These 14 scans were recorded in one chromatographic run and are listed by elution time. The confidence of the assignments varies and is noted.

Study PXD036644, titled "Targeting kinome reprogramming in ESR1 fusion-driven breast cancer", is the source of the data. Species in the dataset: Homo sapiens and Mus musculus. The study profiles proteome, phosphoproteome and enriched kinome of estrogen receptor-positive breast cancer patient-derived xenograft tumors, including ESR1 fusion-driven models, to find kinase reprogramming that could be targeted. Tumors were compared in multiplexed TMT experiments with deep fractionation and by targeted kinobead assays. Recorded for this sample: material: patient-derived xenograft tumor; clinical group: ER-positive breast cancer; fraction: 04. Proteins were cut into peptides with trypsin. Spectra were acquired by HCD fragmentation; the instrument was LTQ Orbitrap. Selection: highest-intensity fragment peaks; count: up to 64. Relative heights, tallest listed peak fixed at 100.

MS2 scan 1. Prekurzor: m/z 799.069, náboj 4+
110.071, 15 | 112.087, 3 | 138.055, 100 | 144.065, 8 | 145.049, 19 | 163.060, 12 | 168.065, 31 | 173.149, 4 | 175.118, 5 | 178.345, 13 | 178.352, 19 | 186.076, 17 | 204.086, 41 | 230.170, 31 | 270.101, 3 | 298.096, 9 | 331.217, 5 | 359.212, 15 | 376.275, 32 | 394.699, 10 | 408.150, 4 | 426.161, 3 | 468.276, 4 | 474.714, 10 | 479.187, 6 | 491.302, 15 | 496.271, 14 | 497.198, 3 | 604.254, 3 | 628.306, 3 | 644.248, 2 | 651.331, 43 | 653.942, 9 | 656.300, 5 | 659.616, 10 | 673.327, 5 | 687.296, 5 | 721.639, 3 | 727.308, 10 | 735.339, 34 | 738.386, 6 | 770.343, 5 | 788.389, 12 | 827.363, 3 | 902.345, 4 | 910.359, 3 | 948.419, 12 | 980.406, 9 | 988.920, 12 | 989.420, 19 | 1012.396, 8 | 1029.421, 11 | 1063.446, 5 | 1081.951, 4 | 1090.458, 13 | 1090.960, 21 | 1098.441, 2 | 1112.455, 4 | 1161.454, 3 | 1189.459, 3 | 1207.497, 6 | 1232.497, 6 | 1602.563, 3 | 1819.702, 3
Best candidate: [+229.1629]-EHC[+57.0215]N[+1216.4229]GSDC[+57.0215]HC[+57.0215]DK[+229.1629]
Conf.: good
Peak identities:
376.28	y1+
491.30	y2+
651.33	y3+
788.39	y4+
394.70	y4++
948.42	y5+
474.71	y5++
1063.45	y6+
1207.50	y8+
604.25	y8++
359.21	b1+
496.27	b2+
656.30	b3+
770.34	b4+
827.36	b5+
1029.42	b7+
1189.46	b8+
1012.40	b7-NH3+
331.22	a1+
468.28	a2+
628.31	a3+
1161.45	a8+
138.06	ox HexNAc fragment
144.07	ox HexNAc fragment
168.07	ox HexNAc-2H2O
186.08	ox HexNAc-H2O
204.09	ox HexNAc
659.62	Y0+++
727.31	Y1+++
988.92	Y0++
1090.46	Y1++
270.10	int(HC[+57.0215]-CO)
298.10	int(HC[+57.0215])
110.07	Imm-H
230.17	intact tag
989.42	Y0++ isotope
1090.96	Y1++ isotope

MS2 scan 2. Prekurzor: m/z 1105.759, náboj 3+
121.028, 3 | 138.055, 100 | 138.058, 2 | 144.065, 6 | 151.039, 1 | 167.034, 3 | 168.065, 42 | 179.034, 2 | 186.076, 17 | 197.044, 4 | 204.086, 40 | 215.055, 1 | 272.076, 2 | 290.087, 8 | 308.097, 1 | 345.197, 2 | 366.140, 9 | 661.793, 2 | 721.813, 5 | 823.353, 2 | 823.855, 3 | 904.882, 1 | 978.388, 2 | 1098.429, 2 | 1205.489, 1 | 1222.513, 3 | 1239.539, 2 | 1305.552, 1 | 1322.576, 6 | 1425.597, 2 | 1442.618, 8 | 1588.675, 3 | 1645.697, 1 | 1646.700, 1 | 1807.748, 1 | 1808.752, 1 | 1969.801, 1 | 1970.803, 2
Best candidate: no reliable match

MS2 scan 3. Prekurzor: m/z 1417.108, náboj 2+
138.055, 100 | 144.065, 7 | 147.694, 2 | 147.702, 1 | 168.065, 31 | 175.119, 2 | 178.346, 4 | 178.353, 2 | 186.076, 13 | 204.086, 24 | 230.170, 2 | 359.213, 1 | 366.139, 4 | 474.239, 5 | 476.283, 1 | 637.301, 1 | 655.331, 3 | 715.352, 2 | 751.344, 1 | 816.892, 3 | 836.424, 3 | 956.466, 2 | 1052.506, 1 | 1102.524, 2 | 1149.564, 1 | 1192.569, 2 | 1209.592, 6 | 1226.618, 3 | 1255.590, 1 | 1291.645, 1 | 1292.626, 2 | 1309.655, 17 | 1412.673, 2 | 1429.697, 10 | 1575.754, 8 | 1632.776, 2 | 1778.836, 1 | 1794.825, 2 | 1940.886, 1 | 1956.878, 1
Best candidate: [+229.1629]-EDYN[+1606.5867]STLR
Conf.: good
Peak identities:
175.12	y1+
476.28	y4+
359.21	b1+
474.24	b2+
637.30	b3+
751.34	b4+
1052.51	b7+
138.06	ox HexNAc fragment
144.07	ox HexNAc fragment
168.07	ox HexNAc-2H2O
186.08	ox HexNAc-H2O
204.09	ox HexNAc
366.14	ox HexHexNAc
715.35	Y1++
816.89	Y2++
1226.62	Y0+
1429.70	Y1+
1575.75	Y1+Fuc+
1632.78	Y2+
1778.84	Y2+Fuc+
1794.83	Y3+
1956.88	Y4+
230.17	intact tag

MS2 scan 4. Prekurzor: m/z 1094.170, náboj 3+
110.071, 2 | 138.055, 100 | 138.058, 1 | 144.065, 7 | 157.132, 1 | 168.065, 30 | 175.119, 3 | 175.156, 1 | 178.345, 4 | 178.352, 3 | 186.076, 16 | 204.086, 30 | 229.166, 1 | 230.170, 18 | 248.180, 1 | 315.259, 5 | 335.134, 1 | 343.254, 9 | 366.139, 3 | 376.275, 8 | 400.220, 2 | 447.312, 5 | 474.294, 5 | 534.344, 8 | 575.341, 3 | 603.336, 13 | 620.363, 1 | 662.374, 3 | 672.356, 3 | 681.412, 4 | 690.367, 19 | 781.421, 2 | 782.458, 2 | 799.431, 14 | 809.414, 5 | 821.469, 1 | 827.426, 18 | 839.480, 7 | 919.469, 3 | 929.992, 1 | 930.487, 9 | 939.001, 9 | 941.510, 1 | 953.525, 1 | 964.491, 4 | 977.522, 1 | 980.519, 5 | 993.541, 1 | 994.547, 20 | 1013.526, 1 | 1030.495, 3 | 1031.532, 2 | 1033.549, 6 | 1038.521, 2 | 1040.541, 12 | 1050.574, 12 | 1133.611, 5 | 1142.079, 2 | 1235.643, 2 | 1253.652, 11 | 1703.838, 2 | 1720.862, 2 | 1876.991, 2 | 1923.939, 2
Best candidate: [+229.1629]-IMESHPNGTFSAK[+229.1629] plus an N-glycan near 1403 Da; its composition is open
Conf.: good
Peak identities:
376.28	y1+
447.31	y2+
534.34	y3+
681.41	y4+
782.46	y5+
839.48	y6+
953.53	y7+
1050.57	y8+
343.25	b1+
474.29	b2+
603.34	b3+
690.37	b4+
827.43	b5+
1038.52	b7+
821.47	y6-H2O+
1033.55	y8-NH3+
672.36	b4-H2O+
809.41	b5-H2O+
315.26	a1+
575.34	a3+
662.37	a4+
799.43	a5+
138.06	ox HexNAc fragment
144.07	ox HexNAc fragment
168.07	ox HexNAc-2H2O
186.08	ox HexNAc-H2O
204.09	ox HexNAc
366.14	ox HexHexNAc
939.00	Y0++
1040.54	Y1++
1142.08	Y2++
1876.99	Y0+
110.07	Imm-H
230.17	intact tag

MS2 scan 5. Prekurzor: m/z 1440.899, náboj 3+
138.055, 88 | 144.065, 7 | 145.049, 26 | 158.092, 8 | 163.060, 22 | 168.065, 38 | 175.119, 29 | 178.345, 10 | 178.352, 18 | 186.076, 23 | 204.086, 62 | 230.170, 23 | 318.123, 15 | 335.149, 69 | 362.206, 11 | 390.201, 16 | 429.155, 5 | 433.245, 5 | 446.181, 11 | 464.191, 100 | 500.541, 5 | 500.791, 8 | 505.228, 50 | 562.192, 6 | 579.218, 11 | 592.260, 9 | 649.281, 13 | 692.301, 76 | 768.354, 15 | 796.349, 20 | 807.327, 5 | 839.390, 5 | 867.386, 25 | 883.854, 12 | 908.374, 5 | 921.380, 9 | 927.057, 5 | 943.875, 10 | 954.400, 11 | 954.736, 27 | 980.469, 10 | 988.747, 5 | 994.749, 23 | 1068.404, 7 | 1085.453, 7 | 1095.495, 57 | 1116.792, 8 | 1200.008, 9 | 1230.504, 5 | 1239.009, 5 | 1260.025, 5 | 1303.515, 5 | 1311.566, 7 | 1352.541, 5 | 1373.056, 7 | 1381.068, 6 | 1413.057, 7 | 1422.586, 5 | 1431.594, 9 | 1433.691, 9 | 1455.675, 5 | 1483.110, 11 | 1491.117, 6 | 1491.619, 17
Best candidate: none found

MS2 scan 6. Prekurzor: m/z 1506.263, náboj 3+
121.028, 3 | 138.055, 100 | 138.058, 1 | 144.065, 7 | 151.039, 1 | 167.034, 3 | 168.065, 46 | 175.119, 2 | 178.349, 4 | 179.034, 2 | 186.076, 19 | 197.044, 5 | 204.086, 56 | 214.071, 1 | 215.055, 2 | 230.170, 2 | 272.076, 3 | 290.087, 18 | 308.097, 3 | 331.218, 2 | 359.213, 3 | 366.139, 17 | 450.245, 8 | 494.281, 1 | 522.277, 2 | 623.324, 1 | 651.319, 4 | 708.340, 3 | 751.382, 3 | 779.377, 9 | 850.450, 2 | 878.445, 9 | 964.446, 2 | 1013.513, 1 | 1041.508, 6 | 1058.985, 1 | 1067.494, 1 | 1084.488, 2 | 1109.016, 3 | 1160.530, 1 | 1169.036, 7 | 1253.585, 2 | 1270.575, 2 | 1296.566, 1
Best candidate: [+229.1629]-EYEGAVYPDNTTDFQR, glycosylated (about 2383 Da of glycan, composition uncertain)
Conf.: good
Peak identities:
175.12	y1+
450.25	y3+
359.21	b1+
522.28	b2+
651.32	b3+
708.34	b4+
779.38	b5+
878.45	b6+
1041.51	b7+
1253.59	b9+
331.22	a1+
494.28	a2+
623.32	a3+
751.38	a5+
850.45	a6+
1013.51	a7+
138.06	ox HexNAc fragment
144.07	ox HexNAc fragment
168.07	ox HexNAc-2H2O
186.08	ox HexNAc-H2O
204.09	ox HexNAc
290.09	ox NeuGc-H2O
308.10	ox NeuGc
366.14	ox HexHexNAc
1067.49	Y0++
1169.04	Y1++
1270.58	Y2++
230.17	intact tag

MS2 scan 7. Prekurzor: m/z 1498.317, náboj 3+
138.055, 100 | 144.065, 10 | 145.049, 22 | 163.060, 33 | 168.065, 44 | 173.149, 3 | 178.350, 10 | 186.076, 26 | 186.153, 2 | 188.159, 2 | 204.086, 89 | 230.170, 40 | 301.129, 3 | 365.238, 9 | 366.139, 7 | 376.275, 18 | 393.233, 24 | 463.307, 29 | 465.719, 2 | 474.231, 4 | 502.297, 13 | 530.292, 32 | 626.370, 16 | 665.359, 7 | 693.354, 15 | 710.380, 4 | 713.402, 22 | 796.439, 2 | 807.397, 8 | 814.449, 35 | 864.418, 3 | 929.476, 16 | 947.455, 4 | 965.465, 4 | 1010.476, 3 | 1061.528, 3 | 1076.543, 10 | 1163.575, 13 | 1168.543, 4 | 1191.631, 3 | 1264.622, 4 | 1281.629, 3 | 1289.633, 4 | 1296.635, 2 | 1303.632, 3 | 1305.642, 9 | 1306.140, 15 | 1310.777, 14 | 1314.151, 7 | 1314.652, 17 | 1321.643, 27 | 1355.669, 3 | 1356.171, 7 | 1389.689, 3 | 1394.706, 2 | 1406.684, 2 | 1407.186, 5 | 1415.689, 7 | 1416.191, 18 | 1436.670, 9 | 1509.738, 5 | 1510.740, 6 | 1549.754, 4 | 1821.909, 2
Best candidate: [+229.1629]-YHYN[+1864.6342]GTLLDGTSFDTSYSK[+229.1629] via the M+1 peak
Conf.: good
Peak identities:
376.28	y1+
463.31	y2+
626.37	y3+
713.40	y4+
814.45	y5+
929.48	y6+
1076.54	y7+
1163.58	y8+
1264.62	y9+
1321.64	y10+
1436.67	y11+
1549.75	y12+
393.23	b1+
530.29	b2+
693.35	b3+
807.40	b4+
864.42	b5+
965.47	b6+
1191.63	b8+
796.44	y5-H2O+
1303.63	y10-H2O+
947.46	b6-H2O+
474.23	b6-H2O++
1061.53	b7-NH3+
1289.63	b9-NH3+
365.24	a1+
502.30	a2+
665.36	a3+
138.06	ox HexNAc fragment
144.07	ox HexNAc fragment
168.07	ox HexNAc-2H2O
186.08	ox HexNAc-H2O
204.09	ox HexNAc
366.14	ox HexHexNAc
1314.15	Y0++
1415.69	Y1++
301.13	int(HY)
230.17	intact tag
1314.65	Y0++ isotope
1416.19	Y1++ isotope

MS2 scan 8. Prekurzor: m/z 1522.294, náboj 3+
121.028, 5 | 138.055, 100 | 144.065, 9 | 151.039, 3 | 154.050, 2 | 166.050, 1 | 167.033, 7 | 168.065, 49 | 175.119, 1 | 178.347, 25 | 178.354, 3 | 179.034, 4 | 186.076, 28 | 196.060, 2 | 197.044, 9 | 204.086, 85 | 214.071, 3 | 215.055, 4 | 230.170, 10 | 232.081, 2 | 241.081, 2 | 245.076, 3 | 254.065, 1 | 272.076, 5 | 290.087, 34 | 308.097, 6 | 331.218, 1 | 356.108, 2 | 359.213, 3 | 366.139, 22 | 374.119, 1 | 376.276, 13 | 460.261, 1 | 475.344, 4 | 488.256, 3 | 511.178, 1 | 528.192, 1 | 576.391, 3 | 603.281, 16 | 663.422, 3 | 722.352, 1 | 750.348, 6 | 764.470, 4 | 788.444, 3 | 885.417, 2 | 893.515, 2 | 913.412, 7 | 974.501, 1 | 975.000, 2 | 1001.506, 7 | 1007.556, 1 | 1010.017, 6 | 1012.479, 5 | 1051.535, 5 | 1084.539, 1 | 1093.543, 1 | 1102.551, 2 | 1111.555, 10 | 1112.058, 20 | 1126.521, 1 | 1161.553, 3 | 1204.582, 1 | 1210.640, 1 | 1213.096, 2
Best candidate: [+229.1629]-EEDFYVN[+2543.8526]ETSTVK[+229.1629] via the M+2 peak
Conf.: good
Peak identities:
376.28	y1+
475.34	y2+
576.39	y3+
663.42	y4+
764.47	y5+
893.52	y6+
1007.56	y7+
359.21	b1+
488.26	b2+
603.28	b3+
750.35	b4+
913.41	b5+
1012.48	b6+
1126.52	b7+
331.22	a1+
460.26	a2+
722.35	a4+
885.42	a5+
138.06	ox HexNAc fragment
144.07	ox HexNAc fragment
168.07	ox HexNAc-2H2O
186.08	ox HexNAc-H2O
204.09	ox HexNAc
290.09	ox NeuGc-H2O
308.10	ox NeuGc
366.14	ox HexHexNAc
528.19	ox Hex2HexNAc
1010.02	Y0++
1111.56	Y1++
1213.10	Y2++
245.08	int(ED)
230.17	intact tag
1112.06	Y1++ isotope

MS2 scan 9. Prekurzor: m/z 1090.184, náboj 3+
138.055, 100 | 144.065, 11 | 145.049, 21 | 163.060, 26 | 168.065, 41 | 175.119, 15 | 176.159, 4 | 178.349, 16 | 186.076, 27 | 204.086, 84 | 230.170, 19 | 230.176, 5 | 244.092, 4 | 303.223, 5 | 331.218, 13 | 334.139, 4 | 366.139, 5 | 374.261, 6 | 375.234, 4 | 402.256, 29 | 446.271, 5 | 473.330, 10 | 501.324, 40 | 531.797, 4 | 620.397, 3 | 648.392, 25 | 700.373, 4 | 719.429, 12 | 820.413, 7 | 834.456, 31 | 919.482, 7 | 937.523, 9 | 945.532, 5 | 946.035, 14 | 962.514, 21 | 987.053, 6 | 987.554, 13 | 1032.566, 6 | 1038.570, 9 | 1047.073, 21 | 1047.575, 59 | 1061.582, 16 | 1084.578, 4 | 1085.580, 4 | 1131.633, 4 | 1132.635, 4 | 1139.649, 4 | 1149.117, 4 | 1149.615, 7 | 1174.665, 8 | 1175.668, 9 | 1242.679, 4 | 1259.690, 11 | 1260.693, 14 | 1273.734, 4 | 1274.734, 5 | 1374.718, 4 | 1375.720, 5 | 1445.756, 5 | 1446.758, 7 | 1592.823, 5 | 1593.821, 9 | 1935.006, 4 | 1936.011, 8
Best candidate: [+229.1629]-TAVFADQVIVGN[+1378.4757]ASLR
Conf.: good
Peak identities:
175.12	y1+
375.23	y3+
446.27	y4+
1242.68	y12+
331.22	b1+
402.26	b2+
501.32	b3+
648.39	b4+
719.43	b5+
834.46	b6+
962.51	b7+
1061.58	b8+
1174.67	b9+
1273.73	b10+
303.22	a1+
374.26	a2+
473.33	a3+
620.40	a4+
138.06	ox HexNAc fragment
144.07	ox HexNAc fragment
168.07	ox HexNAc-2H2O
186.08	ox HexNAc-H2O
204.09	ox HexNAc
366.14	ox HexHexNAc
945.53	Y0++
1047.07	Y1++
244.09	int(DQ)
334.14	int(FAD)
230.17	intact tag
1175.67	b9+ isotope
1274.73	b10+ isotope

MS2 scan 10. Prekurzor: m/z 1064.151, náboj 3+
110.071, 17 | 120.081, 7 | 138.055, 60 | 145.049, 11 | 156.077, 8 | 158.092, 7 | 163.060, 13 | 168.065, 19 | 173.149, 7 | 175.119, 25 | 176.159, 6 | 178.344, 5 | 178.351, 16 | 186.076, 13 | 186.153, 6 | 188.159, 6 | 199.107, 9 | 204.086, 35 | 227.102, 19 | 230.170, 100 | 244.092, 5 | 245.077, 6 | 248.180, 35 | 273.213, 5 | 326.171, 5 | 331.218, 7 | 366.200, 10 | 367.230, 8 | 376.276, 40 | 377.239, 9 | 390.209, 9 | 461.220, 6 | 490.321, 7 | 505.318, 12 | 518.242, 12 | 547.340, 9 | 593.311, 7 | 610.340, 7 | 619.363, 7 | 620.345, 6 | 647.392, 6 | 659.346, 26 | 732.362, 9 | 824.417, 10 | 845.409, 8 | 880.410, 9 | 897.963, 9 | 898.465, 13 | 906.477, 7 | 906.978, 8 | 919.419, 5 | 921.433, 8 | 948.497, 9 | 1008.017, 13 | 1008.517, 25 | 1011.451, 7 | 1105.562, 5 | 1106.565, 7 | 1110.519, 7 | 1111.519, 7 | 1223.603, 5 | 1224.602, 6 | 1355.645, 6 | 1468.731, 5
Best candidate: [+229.1629]-N[+1378.4757]YSIFLADINQER
Conf.: good
Peak identities:
175.12	y1+
659.35	y5+
845.41	y7+
1105.56	y9+
1468.73	y12+
158.09	y1-NH3+
138.06	ox HexNAc fragment
168.07	ox HexNAc-2H2O
186.08	ox HexNAc-H2O
204.09	ox HexNAc
906.48	Y0++
1008.02	Y1++
120.08	Imm-F
230.17	intact tag
906.98	Y0++ isotope
1008.52	Y1++ isotope
1106.57	y9+ isotope

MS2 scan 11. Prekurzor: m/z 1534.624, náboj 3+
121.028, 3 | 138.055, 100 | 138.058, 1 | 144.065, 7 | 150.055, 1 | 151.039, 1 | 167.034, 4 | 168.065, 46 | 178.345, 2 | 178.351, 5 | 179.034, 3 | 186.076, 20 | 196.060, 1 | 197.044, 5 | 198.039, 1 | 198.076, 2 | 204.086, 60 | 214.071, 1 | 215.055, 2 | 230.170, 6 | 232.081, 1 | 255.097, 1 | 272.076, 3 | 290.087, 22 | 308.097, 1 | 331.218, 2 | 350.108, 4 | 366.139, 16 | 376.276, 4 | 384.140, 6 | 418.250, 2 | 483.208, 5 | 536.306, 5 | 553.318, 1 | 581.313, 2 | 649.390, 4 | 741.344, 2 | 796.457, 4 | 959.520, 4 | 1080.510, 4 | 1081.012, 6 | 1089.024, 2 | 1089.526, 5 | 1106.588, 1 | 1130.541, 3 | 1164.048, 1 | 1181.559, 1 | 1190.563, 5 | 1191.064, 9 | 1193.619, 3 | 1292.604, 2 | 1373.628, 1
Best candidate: [+229.1629]-TSYC[+57.0215]NESFYFLC[+57.0215]K[+229.1629] plus an N-glycan near 2425 Da; its composition is open
Conf.: good
Peak identities:
376.28	y1+
536.31	y2+
649.39	y3+
796.46	y4+
959.52	y5+
1106.59	y6+
1193.62	y7+
331.22	b1+
418.25	b2+
581.31	b3+
741.34	b4+
553.32	a3+
138.06	ox HexNAc fragment
144.07	ox HexNAc fragment
168.07	ox HexNAc-2H2O
186.08	ox HexNAc-H2O
204.09	ox HexNAc
366.14	ox HexHexNAc
1089.02	Y0++
1190.56	Y1++
230.17	intact tag
1089.53	Y0++ isotope
1191.06	Y1++ isotope

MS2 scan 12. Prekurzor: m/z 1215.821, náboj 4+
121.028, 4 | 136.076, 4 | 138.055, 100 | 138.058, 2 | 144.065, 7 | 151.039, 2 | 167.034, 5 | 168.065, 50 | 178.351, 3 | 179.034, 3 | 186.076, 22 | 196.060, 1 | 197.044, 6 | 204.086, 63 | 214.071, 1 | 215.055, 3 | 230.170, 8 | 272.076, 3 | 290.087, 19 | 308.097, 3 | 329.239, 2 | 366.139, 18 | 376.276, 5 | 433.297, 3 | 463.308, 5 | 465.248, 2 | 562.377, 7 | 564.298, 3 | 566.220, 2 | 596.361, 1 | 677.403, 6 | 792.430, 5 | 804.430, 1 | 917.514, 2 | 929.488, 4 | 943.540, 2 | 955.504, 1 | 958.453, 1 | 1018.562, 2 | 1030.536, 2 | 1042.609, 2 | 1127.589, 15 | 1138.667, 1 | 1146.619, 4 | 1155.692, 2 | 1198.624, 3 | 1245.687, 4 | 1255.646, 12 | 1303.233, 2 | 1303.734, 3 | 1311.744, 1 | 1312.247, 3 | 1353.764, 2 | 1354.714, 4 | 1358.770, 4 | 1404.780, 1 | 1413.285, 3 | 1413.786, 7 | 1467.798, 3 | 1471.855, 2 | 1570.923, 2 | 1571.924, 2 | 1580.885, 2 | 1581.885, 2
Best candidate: [+229.1629]-VN[+2236.7623]GTLTQVLLVGAPTHDDVSK[+229.1629] via the M+1 peak
Conf.: good
Peak identities:
376.28	y1+
463.31	y2+
562.38	y3+
677.40	y4+
792.43	y5+
929.49	y6+
465.25	y6++
1030.54	y7+
1127.59	y8+
564.30	y8++
1198.62	y9+
1255.65	y10+
1354.71	y11+
1467.80	y12+
1580.89	y13+
329.24	b1+
943.54	b7+
1042.61	b8+
1155.69	b9+
1138.67	b9-NH3+
138.06	ox HexNAc fragment
144.07	ox HexNAc fragment
168.07	ox HexNAc-2H2O
186.08	ox HexNAc-H2O
204.09	ox HexNAc
290.09	ox NeuGc-H2O
308.10	ox NeuGc
366.14	ox HexHexNAc
1311.74	Y0++
1413.29	Y1++
566.22	int(PTHDD)
230.17	intact tag
1312.25	Y0++ isotope
1413.79	Y1++ isotope
1581.89	y13+ isotope

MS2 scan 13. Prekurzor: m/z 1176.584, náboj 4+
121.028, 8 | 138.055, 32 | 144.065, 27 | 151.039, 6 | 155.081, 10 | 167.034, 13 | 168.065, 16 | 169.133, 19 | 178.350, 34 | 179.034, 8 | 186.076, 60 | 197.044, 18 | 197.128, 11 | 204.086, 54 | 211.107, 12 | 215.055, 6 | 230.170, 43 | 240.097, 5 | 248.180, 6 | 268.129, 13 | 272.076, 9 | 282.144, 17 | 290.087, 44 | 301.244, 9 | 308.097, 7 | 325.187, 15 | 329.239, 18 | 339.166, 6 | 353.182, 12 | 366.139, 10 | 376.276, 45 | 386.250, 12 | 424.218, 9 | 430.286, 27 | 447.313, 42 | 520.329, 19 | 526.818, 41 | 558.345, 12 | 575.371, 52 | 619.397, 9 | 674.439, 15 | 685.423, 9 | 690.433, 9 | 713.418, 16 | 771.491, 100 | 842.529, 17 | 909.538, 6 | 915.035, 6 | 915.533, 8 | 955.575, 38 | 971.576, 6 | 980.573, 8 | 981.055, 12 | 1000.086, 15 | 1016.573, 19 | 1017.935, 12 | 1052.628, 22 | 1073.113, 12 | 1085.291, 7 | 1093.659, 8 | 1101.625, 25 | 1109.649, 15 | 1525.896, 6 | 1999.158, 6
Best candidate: no confident match

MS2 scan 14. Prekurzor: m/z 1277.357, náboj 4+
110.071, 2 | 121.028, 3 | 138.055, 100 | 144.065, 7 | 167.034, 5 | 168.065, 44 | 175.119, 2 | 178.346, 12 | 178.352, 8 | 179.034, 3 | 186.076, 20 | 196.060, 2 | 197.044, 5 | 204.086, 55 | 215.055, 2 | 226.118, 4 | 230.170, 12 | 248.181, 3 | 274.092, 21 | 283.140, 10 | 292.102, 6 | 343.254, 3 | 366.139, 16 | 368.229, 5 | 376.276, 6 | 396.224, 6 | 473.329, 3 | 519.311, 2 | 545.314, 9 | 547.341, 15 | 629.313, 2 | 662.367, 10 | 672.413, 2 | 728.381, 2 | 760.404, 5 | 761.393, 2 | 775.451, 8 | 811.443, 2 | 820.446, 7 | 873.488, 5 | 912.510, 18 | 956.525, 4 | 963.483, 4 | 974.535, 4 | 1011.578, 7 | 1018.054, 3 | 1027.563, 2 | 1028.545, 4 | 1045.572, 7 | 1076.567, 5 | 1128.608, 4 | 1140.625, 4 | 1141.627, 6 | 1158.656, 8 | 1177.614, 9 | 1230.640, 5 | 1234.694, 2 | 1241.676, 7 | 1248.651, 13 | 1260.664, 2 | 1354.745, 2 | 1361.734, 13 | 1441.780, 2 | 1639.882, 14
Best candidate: unidentified